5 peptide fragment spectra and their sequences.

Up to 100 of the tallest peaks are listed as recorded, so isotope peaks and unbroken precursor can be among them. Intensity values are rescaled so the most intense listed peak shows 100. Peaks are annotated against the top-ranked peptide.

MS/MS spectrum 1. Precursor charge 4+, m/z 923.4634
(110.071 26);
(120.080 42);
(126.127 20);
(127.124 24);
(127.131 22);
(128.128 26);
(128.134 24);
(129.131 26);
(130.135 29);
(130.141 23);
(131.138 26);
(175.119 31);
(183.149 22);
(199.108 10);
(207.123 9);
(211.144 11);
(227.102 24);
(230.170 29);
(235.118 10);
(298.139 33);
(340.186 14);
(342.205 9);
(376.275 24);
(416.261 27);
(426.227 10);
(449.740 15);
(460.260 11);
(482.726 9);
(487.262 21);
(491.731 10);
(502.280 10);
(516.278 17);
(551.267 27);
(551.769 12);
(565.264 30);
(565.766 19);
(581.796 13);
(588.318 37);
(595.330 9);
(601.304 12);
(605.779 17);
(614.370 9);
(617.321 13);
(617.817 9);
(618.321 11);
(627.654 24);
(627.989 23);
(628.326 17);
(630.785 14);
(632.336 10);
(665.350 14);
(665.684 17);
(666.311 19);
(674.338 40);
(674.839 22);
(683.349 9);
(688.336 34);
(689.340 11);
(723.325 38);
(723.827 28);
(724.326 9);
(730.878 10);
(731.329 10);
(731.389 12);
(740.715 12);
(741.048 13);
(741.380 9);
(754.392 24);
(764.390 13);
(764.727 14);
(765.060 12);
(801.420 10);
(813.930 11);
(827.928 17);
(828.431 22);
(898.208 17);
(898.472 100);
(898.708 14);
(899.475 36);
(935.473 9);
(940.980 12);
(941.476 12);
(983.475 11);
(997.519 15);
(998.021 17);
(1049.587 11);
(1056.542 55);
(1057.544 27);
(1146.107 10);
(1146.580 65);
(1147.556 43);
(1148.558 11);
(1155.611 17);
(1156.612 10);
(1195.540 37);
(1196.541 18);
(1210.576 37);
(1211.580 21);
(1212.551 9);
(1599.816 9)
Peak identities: y1 +R = 175.119; y4 +PSQ = 487.262; y5 +N = 601.304; y6 +S = 688.336; y7 +I = 801.420; y8 +P = 898.472; y8²⁺ = 449.740; y10 +GT = 1056.542; y11 +V = 1155.611; y15 = 1599.816; b2 +(+229.16)-TE = 460.260; b3 +Q = 588.318; b8 = 1147.556; b5-H3PO4 = 754.392; b8-H3PO4 = 1049.587; b13-H3PO4²⁺ = 827.928; b15-H3PO4²⁺ = 940.980; b16-H3PO4²⁺ = 997.519; int(PEA) = 298.139; int(PEL) = 340.186; imm H = 110.071; imm F = 120.080; intact tag = 230.170; tag reporter = 126.127; tag reporter = 127.124; tag reporter = 127.131; tag reporter = 128.128; tag reporter = 128.134; tag reporter = 129.131; tag reporter = 130.135; tag reporter = 130.141; tag reporter = 131.138; y6 13C = 689.340; b13-H3PO4²⁺ 13C = 828.431; y8 13C = 899.475; b15-H3PO4²⁺ 13C = 941.476; b16-H3PO4²⁺ 13C = 998.021; y10 13C = 1057.544; b8 13C = 1148.558; y11 13C = 1156.612
Top candidate: (+229.16)-TEQPS(+79.97)PVVHSFPHPELPEAFVGTPISNPSQR
Reliability: 0.99

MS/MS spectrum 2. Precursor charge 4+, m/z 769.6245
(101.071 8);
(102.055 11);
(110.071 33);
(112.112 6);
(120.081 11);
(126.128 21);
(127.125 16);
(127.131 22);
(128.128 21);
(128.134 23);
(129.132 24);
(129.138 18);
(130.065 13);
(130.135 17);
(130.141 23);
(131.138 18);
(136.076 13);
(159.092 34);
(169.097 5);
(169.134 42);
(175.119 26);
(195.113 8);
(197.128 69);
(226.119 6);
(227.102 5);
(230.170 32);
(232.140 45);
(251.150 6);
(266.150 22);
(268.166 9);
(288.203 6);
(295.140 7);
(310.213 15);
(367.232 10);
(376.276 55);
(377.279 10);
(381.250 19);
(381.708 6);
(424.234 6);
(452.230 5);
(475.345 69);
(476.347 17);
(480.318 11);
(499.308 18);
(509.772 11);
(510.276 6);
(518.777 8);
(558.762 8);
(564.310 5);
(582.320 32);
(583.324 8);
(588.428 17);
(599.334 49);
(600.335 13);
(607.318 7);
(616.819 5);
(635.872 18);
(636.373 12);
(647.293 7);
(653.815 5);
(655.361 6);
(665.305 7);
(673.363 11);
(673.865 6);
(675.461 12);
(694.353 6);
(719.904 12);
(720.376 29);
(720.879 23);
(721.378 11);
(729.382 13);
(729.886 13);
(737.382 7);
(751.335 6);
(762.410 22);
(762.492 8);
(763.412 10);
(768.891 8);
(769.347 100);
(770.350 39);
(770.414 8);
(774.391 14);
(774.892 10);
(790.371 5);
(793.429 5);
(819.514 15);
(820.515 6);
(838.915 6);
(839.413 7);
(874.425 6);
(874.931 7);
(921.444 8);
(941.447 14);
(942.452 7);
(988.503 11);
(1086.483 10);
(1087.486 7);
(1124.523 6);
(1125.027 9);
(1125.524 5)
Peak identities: y1 +K(+229.16) = 376.276; y2 +V = 475.345; y3 +I = 588.428; y4 +S = 675.461; y5 +S = 762.492; y6 +G = 819.514; y10²⁺ = 635.872; b1 +(+229.16)-H = 367.232; b3 +SQ = 582.320; b7 = 1086.483; y14-NH3²⁺ = 874.425; b3-H2O = 564.310; b5-H3PO4 = 762.410; b5-H3PO4²⁺ = 381.708; b7-H3PO4 = 988.503; b9-H3PO4²⁺ = 607.318; b9-H2O²⁺ = 647.293; int(PPA) = 266.150; int(PPAW) = 452.230; imm Q = 101.071; imm E = 102.055; imm H = 110.071; imm W = 159.092; intact tag = 230.170; tag reporter = 126.128; tag reporter = 127.125; tag reporter = 127.131; tag reporter = 128.128; tag reporter = 128.134; tag reporter = 129.132; tag reporter = 129.138; tag reporter = 130.135; tag reporter = 130.141; tag reporter = 131.138; y1 13C = 377.279; y2 13C = 476.347; b3 13C = 583.324; y10²⁺ 13C = 636.373; b5-H3PO4 13C = 763.412; y6 13C = 820.515; y14-NH3²⁺ 13C = 874.931; b7 13C = 1087.486
Top candidate: (+229.16)-HSQPT(+79.97)PEPQS(+79.97)PTEPPAWGSSIVK(+229.16)
Reliability: 0.95
Also possible: (+229.16)-HSQPT(+79.97)PEPQSPT(+79.97)EPPAWGSSIVK(+229.16) [0.05]

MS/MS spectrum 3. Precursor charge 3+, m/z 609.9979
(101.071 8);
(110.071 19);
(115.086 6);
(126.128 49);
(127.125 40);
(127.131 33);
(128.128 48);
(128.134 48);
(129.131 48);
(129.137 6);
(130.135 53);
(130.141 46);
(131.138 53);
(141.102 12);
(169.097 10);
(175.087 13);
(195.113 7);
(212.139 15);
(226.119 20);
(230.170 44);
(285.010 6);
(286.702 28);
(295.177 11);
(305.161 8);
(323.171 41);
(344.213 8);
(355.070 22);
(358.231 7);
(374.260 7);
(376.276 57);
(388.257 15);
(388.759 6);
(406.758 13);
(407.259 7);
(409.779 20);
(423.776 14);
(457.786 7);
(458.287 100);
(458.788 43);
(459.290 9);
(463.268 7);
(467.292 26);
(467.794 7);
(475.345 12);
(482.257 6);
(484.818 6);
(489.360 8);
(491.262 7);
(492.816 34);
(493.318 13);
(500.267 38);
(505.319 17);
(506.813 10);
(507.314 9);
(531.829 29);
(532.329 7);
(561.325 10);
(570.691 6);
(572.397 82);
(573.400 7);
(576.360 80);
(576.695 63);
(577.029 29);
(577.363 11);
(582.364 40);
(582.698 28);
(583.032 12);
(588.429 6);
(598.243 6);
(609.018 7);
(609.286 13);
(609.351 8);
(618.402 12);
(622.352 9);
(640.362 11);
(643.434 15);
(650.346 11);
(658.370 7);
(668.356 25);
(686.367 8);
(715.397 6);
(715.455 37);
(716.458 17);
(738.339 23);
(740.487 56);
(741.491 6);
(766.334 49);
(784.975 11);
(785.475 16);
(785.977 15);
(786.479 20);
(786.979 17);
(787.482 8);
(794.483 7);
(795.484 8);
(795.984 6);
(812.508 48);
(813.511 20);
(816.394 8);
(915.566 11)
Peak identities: y1 +K(+229.16) = 376.276; y2 +V = 475.345; y3 +P = 572.397; y3²⁺ = 286.702; y4 +A = 643.434; y5 +P = 740.487; y8²⁺ +PPQ = 531.829; b1 +(+229.16)-N = 344.213; b3 +SS(+79.97) = 598.243; b5 +PA = 766.334; b3-H3PO4 = 500.267; b5-H3PO4 = 668.356; a5 = 738.339; int(PPQ) = 323.171; int(PAPPQ) = 491.262; imm Q = 101.071; intact tag = 230.170; tag reporter = 126.128; tag reporter = 127.125; tag reporter = 127.131; tag reporter = 128.128; tag reporter = 128.134; tag reporter = 129.131; tag reporter = 129.137; tag reporter = 130.135; tag reporter = 130.141; tag reporter = 131.138; y8²⁺ 13C = 532.329; y3 13C = 573.400; y5 13C = 741.491
Top candidate: (+229.16)-NSS(+79.97)PAPPQPAPVK(+229.16)
Reliability: 0.98

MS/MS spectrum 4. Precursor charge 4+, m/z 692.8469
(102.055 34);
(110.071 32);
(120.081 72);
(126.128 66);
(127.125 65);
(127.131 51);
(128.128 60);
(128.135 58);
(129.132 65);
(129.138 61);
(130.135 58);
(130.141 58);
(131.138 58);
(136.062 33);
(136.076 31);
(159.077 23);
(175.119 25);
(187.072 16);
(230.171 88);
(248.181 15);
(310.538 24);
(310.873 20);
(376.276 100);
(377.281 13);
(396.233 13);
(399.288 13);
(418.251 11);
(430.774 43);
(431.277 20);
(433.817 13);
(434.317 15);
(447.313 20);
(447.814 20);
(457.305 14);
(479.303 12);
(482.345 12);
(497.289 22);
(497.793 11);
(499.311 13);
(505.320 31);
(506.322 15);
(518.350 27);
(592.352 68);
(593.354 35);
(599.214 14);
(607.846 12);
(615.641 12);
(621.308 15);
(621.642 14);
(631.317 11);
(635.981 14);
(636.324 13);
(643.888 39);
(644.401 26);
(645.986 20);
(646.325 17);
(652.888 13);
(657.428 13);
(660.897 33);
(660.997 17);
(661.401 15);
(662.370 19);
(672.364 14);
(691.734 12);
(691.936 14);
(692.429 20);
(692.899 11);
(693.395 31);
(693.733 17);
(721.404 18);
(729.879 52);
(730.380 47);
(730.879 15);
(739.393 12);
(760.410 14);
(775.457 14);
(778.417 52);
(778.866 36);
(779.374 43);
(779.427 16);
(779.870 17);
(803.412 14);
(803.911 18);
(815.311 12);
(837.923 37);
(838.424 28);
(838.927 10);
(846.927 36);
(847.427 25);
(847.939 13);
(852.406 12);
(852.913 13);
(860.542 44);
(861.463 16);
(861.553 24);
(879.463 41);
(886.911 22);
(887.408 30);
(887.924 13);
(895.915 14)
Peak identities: y1 +K(+229.16) = 376.276; y2 +E = 505.320; y3 +S = 592.352; y5 +GE = 778.417; y6 +T = 879.463; b9²⁺ = 778.866; b10²⁺ +F = 852.406; b11²⁺ +S = 895.915; y5-H2O = 760.410; b4-H3PO4 = 860.542; b4-H3PO4²⁺ = 430.774; b5-H3PO4²⁺ = 479.303; b7-H3PO4²⁺ = 607.846; b8-H3PO4²⁺ = 672.364; b9-H3PO4²⁺ = 729.879; b10-H3PO4²⁺ = 803.412; b11-H3PO4²⁺ = 846.927; b11-H2O²⁺ = 886.911; b11-NH3²⁺ = 887.408; int(TG) = 159.077; int(GE) = 187.072; int(PPC(+57.02)ED) = 599.214; imm E = 102.055; imm F = 120.081; intact tag = 230.171; tag reporter = 126.128; tag reporter = 127.125; tag reporter = 127.131; tag reporter = 128.128; tag reporter = 128.135; tag reporter = 129.132; tag reporter = 129.138; tag reporter = 130.135; tag reporter = 130.141; tag reporter = 131.138; y1 13C = 377.281; b4-H3PO4²⁺ 13C = 431.277; y2 13C = 506.322; y3 13C = 593.354; b9-H3PO4²⁺ 13C = 730.380; b9-H3PO4²⁺ 13C2 = 730.879; b9²⁺ 13C = 779.374; b9²⁺ 13C2 = 779.870; b10-H3PO4²⁺ 13C = 803.911; b11-H3PO4²⁺ 13C = 847.427; b10²⁺ 13C = 852.913; b4-H3PO4 13C = 861.553
Top candidate: (+229.16)-GFK(+229.16)S(+79.97)PPC(+57.02)EDFSVTGESEK(+229.16)
Reliability: 0.99

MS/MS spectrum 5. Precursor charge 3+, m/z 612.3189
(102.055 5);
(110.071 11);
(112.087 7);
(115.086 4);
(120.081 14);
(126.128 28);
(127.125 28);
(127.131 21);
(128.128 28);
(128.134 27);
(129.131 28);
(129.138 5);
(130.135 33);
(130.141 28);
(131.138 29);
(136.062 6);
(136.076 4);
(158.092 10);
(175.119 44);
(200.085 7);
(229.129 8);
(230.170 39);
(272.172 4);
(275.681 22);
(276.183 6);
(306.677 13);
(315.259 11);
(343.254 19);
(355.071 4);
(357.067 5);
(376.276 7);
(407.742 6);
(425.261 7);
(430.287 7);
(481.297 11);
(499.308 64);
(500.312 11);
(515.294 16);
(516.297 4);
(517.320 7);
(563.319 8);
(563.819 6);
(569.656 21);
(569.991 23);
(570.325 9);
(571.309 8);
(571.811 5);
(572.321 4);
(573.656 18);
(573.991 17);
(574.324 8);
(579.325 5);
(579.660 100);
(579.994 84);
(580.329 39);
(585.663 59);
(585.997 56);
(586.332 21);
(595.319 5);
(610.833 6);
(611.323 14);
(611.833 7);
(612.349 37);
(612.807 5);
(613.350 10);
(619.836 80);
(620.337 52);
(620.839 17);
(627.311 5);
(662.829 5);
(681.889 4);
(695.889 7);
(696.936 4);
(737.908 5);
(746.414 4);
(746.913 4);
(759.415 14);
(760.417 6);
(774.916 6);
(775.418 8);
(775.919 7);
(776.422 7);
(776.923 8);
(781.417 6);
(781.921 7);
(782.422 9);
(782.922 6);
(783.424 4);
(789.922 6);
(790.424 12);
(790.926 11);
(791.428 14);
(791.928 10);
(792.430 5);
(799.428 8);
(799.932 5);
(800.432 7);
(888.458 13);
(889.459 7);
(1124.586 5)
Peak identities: y1 +R = 175.119; y5 = 515.294; y6²⁺ +P = 306.677; y7 +F = 759.415; y8 +E = 888.458; y10²⁺ +PR = 571.309; y11²⁺ +P = 619.836; b1 +(+229.16)-L = 343.254; b2 +S = 430.287; y1-NH3 = 158.092; y2-NH3 = 229.129; y6-NH3 = 595.319; y10-NH3 = 1124.586; b3-H3PO4 = 499.308; b6-H3PO4²⁺ = 425.261; b8-H3PO4²⁺ = 563.319; b11-H3PO4²⁺ = 695.889; b12-H3PO4²⁺ = 746.414; a1 = 315.259; prec-H3PO4³⁺ = 579.660; imm E = 102.055; imm R-NH3 = 112.087; imm F = 120.081; intact tag = 230.170; tag reporter = 126.128; tag reporter = 127.125; tag reporter = 127.131; tag reporter = 128.128; tag reporter = 128.134; tag reporter = 129.131; tag reporter = 129.138; tag reporter = 130.135; tag reporter = 130.141; tag reporter = 131.138; b3-H3PO4 13C = 500.312; y5 13C = 516.297; b8-H3PO4²⁺ 13C = 563.819; y10²⁺ 13C = 571.811; prec-H3PO4³⁺ 13C = 579.994; prec-H3PO4³⁺ 13C2 = 580.329; y11²⁺ 13C = 620.337; y11²⁺ 13C2 = 620.839; b12-H3PO4²⁺ 13C = 746.913; y7 13C = 760.417; y8 13C = 889.459
Top candidate: (+229.16)-LSS(+79.97)PPREFPPATAR
Reliability: 0.99

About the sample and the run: Taxonomy: Rattus norvegicus. The study asks how glucose stimulation changes protein phosphorylation and kinase activity over time in insulin-secreting rat beta-cells. INS-1E cells were exposed to high glucose (16.7 mM) or kept at low glucose (2.5 mM) for 5, 30 and 60 min. Samples were TMT10plex-multiplexed, so each run holds several conditions, and both phospho-enriched and non-enriched fractions were analysed. Proteolytic enzyme: trypsin. MS used: LTQ Orbitrap Elite.